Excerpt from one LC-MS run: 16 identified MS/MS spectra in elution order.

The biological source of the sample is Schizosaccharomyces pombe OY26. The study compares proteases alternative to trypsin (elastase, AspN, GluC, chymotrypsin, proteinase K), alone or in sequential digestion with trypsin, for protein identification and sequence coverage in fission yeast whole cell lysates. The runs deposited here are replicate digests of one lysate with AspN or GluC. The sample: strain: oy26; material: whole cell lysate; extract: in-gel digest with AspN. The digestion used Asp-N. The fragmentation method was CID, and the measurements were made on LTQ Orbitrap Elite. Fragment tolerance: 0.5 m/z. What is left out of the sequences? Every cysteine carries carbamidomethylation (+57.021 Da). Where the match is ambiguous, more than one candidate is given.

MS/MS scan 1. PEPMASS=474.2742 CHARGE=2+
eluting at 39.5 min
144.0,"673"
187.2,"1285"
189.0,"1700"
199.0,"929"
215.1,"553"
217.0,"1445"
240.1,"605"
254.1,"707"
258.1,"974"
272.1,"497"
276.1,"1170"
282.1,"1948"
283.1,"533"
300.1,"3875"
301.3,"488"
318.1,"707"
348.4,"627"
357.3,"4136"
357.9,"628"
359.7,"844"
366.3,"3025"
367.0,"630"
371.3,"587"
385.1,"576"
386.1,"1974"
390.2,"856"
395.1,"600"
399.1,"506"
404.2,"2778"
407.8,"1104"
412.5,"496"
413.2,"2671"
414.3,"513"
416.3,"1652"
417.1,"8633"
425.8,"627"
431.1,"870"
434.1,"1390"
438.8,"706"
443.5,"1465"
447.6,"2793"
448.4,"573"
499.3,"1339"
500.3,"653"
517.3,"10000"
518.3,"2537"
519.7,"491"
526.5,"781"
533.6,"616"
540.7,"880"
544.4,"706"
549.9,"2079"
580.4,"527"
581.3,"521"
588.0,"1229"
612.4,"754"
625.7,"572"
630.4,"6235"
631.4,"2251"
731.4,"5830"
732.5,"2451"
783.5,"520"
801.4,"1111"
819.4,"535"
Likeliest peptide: DTTILKEK
Match probability: 99%
Formula: C41H74N10O15; Calculated mass: 946.5335 Da; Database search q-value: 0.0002
Peak identities: 276.1 y2; 404.2 y3; 517.3 y4; 630.4 y5; 731.4 y6; 366.3 y6++; 417.1 y7++; 217.0 b2; 318.1 b3; 431.1 b4; 544.4 b5; 801.4 b7; 258.1 y2-H2O; 499.3 y4-H2O; 612.4 y5-H2O; 357.3 y6-H2O++; 199.0 b2-H2O; 300.1 b3-H2O; 413.2 b4-H2O; 783.5 b7-H2O; 189.0 a2; 414.3 b4-H2O iso1; 518.3 y4 iso1; 631.4 y5 iso1; 732.5 y6 iso1

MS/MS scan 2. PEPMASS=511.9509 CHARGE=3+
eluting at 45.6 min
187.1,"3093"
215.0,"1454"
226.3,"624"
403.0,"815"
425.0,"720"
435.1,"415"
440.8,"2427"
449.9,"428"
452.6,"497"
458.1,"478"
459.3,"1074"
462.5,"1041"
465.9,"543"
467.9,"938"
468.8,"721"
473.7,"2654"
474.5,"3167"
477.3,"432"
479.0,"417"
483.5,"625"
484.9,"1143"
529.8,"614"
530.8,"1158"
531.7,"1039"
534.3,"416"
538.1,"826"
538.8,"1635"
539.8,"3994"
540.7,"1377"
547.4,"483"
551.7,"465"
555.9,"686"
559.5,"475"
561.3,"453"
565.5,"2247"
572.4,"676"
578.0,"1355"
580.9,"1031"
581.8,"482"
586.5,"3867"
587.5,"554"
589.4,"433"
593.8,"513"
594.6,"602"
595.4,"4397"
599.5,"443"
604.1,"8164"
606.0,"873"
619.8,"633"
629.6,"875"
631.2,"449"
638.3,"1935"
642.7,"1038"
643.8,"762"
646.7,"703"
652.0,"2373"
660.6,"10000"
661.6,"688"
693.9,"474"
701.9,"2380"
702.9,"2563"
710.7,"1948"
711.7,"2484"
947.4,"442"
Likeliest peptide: DVIKYQRQENKL
Match probability: 99%
Formula: C67H112N20O21; Calculated mass: 1532.8311 Da; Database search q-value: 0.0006
Peak identities: 539.8 y8++; 604.1 y9++; 403.0 y9+++; 660.6 y10++; 440.8 y10+++; 473.7 y11+++; 215.0 b2; 580.9 b9++; 638.3 b10++; 701.9 b11++; 530.8 y8-H2O++; 187.1 a2

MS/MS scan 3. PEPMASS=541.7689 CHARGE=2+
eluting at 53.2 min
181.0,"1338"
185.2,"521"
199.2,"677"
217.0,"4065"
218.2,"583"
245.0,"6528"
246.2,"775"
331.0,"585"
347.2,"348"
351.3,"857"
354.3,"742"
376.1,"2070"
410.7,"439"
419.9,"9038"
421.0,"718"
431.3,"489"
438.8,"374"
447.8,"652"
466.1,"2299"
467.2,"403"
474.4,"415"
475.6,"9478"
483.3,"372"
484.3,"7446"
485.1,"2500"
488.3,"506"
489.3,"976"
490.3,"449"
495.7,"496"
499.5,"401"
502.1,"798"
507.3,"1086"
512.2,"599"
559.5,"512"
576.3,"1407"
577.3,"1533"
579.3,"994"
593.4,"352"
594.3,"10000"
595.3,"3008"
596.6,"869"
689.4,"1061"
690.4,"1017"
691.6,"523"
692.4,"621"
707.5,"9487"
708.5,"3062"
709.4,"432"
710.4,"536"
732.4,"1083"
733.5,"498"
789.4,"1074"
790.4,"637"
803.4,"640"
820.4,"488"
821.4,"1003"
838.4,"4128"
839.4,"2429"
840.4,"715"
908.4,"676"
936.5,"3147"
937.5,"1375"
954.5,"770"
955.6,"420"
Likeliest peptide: DEMLSRGFK
Match probability: 99%
Formula: C46H75N13O15S; Calculated mass: 1081.5226 Da; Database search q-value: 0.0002
Peak identities: 351.3 y3; 507.3 y4; 594.3 y5; 707.5 y6; 354.3 y6++; 838.4 y7; 419.9 y7++; 484.3 y8++; 245.0 b2; 376.1 b3; 489.3 b4; 732.4 b6; 789.4 b7; 936.5 b8; 577.3 y5-NH3; 689.4 y6-H2O; 820.4 y7-H2O; 821.4 y7-NH3; 217.0 a2; 576.3 b5 or y5-H2O; 595.3 y5 iso1; 708.5 y6 iso1; 733.5 b6 iso1; 790.4 b7 iso1; 839.4 y7 iso1; 937.5 b8 iso1

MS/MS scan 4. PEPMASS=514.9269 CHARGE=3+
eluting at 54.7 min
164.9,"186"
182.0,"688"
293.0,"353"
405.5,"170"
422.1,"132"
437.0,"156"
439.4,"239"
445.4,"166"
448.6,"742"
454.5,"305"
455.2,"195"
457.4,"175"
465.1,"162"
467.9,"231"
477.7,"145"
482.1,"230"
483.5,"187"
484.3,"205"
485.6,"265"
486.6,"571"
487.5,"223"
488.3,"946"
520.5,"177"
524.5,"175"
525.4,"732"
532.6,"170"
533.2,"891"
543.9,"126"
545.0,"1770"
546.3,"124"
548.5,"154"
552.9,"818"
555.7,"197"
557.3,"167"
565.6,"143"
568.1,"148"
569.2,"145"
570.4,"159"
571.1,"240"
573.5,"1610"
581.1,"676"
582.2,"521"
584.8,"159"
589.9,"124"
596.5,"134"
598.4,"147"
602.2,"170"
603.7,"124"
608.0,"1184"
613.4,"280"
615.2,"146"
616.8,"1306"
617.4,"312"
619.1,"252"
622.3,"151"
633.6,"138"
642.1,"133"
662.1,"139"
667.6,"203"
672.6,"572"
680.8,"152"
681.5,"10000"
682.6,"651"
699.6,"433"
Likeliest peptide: DRHERAPLLGSEY
Match probability: 99%
Formula: C66H103N21O22; Calculated mass: 1541.7587 Da; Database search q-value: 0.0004
Peak identities: 182.0 y1; 488.3 b8++; 545.0 b9++; 573.5 b10++; 616.8 b11++; 293.0 y2-H2O; 608.0 b11-H2O++; 681.5 b12++ or y6

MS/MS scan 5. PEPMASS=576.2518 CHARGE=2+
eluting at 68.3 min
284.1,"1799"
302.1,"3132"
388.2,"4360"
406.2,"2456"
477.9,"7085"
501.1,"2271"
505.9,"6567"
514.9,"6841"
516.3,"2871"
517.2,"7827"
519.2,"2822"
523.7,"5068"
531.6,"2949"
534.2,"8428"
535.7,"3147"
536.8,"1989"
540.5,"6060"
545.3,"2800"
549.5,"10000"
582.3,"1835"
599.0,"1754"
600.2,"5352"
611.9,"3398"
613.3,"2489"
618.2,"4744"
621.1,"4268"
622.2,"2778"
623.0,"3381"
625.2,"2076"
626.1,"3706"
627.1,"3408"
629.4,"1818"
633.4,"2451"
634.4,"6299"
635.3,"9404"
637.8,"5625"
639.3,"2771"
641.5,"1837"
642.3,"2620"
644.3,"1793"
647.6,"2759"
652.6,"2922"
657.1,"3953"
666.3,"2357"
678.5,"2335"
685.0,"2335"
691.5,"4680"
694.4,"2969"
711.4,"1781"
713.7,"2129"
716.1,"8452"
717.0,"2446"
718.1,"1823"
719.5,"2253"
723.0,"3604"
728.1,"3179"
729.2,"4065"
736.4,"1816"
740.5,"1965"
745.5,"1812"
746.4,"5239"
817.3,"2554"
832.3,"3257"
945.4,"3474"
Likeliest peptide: DWNTTGAAQTS
Match probability: 99%
Formula: C47H70N14O20; Calculated mass: 1150.4891 Da; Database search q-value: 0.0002
Peak identities: 406.2 y4; 534.2 y6; 635.3 y7; 736.4 y8; 302.1 b2; 517.2 b4; 618.2 b5; 746.4 b7; 817.3 b8; 945.4 b9; 516.3 y6-H2O; 284.1 b2-H2O; 600.2 b5-H2O; 388.2 a3

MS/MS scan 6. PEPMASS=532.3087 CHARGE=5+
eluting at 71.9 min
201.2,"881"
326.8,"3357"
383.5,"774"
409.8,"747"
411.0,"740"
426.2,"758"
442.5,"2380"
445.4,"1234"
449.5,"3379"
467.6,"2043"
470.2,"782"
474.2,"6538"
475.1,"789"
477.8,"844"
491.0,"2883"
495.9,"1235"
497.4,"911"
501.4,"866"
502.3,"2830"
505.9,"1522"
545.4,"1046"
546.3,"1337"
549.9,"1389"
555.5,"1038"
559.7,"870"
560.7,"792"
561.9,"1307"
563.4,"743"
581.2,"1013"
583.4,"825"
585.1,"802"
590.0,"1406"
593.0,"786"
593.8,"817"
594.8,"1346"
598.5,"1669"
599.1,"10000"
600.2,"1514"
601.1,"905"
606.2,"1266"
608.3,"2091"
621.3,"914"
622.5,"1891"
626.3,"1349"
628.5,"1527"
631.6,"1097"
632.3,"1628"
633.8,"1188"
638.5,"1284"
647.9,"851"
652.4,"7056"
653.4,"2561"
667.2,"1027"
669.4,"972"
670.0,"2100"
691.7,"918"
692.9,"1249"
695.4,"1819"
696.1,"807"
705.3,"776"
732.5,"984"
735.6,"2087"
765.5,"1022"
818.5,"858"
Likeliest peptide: DLKKFETLNVSGKVPHVLPLKSHA
Match probability: 99%
Formula: C122H201N33O33; Calculated mass: 2656.5065 Da; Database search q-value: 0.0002
Peak identities: 555.5 y5; 652.4 y6; 326.8 y6++; 765.5 y7; 383.5 y7++; 735.6 y14++; 632.3 b5; 545.4 b9++; 638.5 b11++; 201.2 a2; 653.4 y6 iso1

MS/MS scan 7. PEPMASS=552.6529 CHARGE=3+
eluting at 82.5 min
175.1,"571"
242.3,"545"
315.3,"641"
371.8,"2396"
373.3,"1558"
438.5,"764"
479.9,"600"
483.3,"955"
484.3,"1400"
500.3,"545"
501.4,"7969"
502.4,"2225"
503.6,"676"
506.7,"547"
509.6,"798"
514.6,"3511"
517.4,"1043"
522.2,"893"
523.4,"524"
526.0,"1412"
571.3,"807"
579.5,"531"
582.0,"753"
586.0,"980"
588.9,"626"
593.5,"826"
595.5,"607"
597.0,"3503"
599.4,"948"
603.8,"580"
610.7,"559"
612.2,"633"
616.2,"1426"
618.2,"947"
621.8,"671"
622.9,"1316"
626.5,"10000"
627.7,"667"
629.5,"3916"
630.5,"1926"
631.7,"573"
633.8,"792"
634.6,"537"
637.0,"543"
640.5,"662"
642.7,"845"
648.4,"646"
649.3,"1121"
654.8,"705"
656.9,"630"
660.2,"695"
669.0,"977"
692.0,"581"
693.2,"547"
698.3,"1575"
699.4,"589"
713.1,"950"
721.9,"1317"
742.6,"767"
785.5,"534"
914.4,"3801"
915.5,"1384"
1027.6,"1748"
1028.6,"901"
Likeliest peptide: DVERVVSEIKQVVR
Match probability: 99%
Formula: C71H126N22O23; Calculated mass: 1654.9366 Da; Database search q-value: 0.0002
Peak identities: 175.1 y1; 373.3 y3; 501.4 y4; 629.5 y5; 315.3 y5++; 742.6 y6; 371.8 y6++; 479.9 y8++; 656.9 y11++; 721.9 y12++; 500.3 b4; 599.4 b5; 698.3 b6; 785.5 b7; 914.4 b8; 1027.6 b9; 642.7 b11++; 692.0 b12++; 484.3 y4-NH3; 571.3 a5; 483.3 b4-NH3 or y4-H2O; 514.6 b9++ or y13+++; 502.4 y4 iso1; 630.5 y5 iso1; 699.4 b6 iso1; 915.5 b8 iso1; 1028.6 b9 iso1

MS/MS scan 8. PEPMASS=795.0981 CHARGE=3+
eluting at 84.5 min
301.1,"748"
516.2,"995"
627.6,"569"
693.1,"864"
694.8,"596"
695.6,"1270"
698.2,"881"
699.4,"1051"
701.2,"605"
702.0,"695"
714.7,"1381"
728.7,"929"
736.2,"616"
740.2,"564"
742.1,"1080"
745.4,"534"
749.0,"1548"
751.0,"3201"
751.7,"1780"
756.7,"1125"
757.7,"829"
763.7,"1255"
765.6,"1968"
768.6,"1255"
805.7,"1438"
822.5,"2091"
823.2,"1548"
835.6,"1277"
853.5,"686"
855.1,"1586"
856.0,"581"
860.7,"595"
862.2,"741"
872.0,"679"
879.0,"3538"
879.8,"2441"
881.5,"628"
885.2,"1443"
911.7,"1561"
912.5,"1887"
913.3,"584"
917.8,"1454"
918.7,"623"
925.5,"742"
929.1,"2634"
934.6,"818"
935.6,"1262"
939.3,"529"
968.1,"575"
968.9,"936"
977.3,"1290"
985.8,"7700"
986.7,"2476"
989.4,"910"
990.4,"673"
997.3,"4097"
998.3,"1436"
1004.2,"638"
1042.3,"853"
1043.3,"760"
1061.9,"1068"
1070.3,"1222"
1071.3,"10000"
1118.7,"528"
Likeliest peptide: DQGLNVIVGVRKDGASWKQAIE
Match probability: 90%
Formula: C104H171N31O33; Calculated mass: 2382.2656 Da; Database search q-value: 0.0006
Peak identities: 989.4 y9; 694.8 y12++; 879.0 y16++; 985.8 y18++; 1042.3 y19++; 301.1 b3; 698.2 b13++; 805.7 b16++; 1118.7 b21++; 751.0 y21-H2O+++; 822.5 y15++ or b8-NH3; 990.4 y9 iso1

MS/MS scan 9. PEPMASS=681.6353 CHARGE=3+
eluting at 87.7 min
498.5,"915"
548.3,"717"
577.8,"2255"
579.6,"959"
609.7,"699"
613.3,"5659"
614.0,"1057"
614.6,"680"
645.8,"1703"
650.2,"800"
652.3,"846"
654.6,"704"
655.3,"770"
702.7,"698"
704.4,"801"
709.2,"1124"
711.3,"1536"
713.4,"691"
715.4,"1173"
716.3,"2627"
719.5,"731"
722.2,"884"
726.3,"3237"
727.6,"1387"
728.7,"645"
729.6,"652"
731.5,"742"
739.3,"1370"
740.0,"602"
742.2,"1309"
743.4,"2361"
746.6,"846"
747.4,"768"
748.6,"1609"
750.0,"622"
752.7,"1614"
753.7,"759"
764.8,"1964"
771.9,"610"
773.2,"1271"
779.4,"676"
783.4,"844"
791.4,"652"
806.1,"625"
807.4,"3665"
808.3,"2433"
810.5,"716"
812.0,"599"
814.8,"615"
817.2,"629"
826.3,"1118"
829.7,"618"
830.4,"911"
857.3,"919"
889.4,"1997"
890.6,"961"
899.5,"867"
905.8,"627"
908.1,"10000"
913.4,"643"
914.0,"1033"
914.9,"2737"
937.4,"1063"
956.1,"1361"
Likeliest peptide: DIYRYPEGCYLDIDHN
Match probability: 99%
Formula: C90H127N23O30S; Calculated mass: 2041.8840 Da; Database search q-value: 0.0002
Peak identities: 613.3 y5; 726.3 y6; 889.4 y7; 748.6 y12++; 826.3 y13++; 908.1 y14++; 548.3 b4; 711.3 b5; 937.4 b7; 577.8 b9++; 716.3 b11++; 773.2 b12++

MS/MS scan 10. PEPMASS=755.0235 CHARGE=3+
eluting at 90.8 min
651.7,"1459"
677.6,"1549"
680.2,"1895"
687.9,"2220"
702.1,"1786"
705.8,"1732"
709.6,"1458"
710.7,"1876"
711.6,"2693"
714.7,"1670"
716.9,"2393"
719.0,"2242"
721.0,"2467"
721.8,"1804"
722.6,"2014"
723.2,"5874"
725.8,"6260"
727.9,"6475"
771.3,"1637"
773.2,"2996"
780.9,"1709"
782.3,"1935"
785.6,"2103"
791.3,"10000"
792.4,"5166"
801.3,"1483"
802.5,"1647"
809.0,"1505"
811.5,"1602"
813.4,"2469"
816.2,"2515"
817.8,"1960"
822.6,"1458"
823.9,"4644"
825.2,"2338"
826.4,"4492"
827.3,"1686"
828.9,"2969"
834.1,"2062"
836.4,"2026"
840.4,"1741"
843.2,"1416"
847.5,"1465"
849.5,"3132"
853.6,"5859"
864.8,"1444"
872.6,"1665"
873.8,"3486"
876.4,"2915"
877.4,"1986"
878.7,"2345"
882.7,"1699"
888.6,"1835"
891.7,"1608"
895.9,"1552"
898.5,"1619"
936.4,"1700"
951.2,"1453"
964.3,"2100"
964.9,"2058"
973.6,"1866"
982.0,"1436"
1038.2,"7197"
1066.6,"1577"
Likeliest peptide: DKDAKVGSATAEEGIPDGWM[Oxidation]GL
Match probability: 99%
Formula: C96H151N25O36S; Calculated mass: 2262.0474 Da; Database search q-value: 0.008
Peak identities: 791.3 y7; 801.3 b8; 973.6 b10; 785.6 b16++; 1038.2 b20++; 1066.6 b21++; 792.4 y7 iso1

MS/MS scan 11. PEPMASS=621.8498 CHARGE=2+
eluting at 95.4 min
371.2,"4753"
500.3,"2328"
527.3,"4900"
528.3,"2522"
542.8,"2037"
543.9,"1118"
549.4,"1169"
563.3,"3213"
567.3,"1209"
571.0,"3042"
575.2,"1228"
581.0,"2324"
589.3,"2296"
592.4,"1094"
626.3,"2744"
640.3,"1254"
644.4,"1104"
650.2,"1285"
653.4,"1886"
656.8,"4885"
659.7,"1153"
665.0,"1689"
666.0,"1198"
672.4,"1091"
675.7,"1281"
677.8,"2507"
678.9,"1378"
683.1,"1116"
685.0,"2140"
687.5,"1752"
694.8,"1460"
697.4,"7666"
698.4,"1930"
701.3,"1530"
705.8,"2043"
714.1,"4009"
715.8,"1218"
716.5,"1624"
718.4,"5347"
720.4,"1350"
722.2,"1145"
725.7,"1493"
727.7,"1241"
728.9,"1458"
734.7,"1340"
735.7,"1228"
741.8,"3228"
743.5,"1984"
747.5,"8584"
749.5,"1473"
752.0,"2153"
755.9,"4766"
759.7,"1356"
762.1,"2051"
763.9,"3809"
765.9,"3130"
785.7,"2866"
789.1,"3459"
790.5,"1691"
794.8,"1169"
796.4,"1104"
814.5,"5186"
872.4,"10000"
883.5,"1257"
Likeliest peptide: DIMSVAVRPGVV
Match probability: 99%
Formula: C54H95N15O16S; Calculated mass: 1241.6802 Da; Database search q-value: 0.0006
Peak identities: 371.2 y4; 527.3 y5; 626.3 y6; 697.4 y7; 883.5 y9; 872.4 b8; 563.3 b11++; 698.4 y7 iso1

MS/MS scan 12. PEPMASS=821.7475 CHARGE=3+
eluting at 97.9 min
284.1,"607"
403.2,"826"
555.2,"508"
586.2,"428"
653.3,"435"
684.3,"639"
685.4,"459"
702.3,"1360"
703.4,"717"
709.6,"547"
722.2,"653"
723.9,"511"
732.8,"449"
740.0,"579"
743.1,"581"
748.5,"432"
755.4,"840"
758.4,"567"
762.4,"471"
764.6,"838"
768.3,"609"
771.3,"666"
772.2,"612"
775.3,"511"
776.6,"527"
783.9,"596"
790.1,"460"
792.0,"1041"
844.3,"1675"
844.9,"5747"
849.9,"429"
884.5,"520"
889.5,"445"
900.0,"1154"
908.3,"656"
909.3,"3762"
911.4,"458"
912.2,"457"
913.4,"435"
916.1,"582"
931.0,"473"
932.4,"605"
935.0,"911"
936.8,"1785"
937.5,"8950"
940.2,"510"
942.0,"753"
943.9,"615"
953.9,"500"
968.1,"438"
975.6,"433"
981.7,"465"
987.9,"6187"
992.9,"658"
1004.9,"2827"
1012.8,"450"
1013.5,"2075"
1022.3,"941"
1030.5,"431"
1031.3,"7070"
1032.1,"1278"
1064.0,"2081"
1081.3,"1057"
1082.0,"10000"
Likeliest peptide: DSVTSTGQPFWSGPKRAPTPLSF
Match probability: 90%
Formula: C112H167N29O34; Calculated mass: 2462.2230 Da; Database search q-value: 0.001
Peak identities: 844.9 y15++; 937.5 y17++; 987.9 y18++; 1031.3 y19++; 1082.0 y20++; 403.2 b4; 1022.3 y19-H2O++; 284.1 b3-H2O; 758.4 b8-H2O

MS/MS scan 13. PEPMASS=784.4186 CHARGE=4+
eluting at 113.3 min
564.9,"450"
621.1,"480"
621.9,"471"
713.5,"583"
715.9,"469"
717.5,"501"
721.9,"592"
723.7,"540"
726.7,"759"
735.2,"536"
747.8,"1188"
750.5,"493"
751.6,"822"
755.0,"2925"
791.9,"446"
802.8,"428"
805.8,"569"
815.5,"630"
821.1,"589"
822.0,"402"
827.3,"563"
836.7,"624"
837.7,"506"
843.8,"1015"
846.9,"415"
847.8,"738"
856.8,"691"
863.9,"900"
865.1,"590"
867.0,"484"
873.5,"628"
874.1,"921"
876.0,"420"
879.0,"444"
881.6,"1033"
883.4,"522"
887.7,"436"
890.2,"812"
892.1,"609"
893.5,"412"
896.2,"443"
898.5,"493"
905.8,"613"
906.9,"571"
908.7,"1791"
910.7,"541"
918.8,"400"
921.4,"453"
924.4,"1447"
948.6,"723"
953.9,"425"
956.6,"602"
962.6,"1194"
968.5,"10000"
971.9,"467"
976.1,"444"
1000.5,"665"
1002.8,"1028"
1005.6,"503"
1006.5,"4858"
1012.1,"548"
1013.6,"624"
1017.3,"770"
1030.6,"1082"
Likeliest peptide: DIYTAVDKVLTEGKVLTPDLGGKSGTNEIT
Match probability: 90%
Formula: C137H228N34O49; Calculated mass: 3133.6394 Da; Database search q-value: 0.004
Peak identities: 1005.6 b9; 924.4 b17++; 968.5 b28+++

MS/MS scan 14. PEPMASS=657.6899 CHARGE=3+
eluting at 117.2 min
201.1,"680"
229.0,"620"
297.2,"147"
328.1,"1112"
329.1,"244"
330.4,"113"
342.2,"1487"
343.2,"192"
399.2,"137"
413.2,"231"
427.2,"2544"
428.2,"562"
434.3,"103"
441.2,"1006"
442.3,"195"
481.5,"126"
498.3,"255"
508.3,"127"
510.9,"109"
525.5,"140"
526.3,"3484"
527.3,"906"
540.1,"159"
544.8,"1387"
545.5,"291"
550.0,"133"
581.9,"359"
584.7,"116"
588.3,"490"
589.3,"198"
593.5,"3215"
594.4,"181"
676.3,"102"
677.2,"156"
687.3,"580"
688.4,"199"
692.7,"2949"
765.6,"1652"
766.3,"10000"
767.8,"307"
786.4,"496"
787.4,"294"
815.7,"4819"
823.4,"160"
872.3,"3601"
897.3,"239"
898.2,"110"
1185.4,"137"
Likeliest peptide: DILVFVVPHQFIERVC
Match probability: 99%
Formula: C92H143N23O23S; Calculated mass: 1970.0448 Da; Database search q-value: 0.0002
Peak identities: 544.8 y8++; 593.5 y9++; 692.7 y11++; 766.3 y12++; 815.7 y13++; 872.3 y14++; 581.9 y14+++; 229.0 b2; 342.2 b3; 441.2 b4; 588.3 b5; 687.3 b6; 786.4 b7; 897.3 b15++; 201.1 a2; 413.2 a4; 442.3 b4 iso1; 589.3 b5 iso1; 688.4 b6 iso1; 787.4 b7 iso1

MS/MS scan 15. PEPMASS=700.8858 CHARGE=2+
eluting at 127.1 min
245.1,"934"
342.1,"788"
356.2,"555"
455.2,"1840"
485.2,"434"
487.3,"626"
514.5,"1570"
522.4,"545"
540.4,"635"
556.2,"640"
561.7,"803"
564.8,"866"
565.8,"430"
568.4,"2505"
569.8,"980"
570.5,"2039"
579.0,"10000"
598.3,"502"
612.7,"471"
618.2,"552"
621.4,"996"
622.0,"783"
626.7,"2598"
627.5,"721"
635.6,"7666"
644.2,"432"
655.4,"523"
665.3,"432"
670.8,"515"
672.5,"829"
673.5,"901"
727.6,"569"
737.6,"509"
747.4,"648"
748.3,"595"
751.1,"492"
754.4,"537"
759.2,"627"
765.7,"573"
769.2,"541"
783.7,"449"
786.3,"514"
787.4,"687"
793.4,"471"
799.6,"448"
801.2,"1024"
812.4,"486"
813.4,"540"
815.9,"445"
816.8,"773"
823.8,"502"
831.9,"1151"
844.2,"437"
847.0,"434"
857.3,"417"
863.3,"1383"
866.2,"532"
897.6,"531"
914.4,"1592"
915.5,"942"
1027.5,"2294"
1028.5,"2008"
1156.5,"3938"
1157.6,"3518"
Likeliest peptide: DNSLKNELLELI
Match probability: 99%
Formula: C61H105N15O22; Calculated mass: 1399.7559 Da; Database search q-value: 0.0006
Peak identities: 245.1 y2; 487.3 y4; 801.2 b7; 914.4 b8; 1027.5 b9; 514.5 b9++; 1156.5 b10; 579.0 b10++; 635.6 b11++; 356.2 y3-H2O; 540.4 b5-H2O; 915.5 b8 iso1; 1157.6 b10 iso1

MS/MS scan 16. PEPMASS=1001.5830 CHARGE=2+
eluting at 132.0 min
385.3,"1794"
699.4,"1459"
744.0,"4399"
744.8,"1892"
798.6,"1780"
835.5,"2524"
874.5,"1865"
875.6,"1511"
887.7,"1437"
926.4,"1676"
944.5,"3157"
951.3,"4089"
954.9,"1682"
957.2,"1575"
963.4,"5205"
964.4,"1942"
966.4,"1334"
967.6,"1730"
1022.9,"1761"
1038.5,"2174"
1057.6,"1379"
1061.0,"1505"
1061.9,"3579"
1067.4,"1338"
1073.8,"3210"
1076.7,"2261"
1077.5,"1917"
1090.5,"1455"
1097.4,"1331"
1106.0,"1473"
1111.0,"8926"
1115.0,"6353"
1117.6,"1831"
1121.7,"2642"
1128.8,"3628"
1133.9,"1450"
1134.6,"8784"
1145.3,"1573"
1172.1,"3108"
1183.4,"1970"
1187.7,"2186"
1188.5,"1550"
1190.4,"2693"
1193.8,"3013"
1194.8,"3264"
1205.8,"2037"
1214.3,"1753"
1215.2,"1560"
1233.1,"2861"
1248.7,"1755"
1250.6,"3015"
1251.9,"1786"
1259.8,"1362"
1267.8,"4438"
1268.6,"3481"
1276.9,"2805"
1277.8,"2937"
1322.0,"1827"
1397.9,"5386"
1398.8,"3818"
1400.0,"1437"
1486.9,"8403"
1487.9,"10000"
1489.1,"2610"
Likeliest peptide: DISSLPISLLKTAKQLGFA
Match probability: 99%
Formula: C92H156N22O27; Calculated mass: 2001.1510 Da; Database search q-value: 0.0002
Peak identities: 835.5 y8; 963.4 y9; 1076.7 y10; 1276.9 y12; 1486.9 y14; 744.0 y14++; 887.7 y17++; 944.5 y18++; 926.4 b9; 1268.6 b12; 798.6 b15++; 957.2 b18++; 1259.8 y12-NH3; 385.3 b4-H2O; 1250.6 b12-H2O; 964.4 y9 iso1; 1077.5 y10 iso1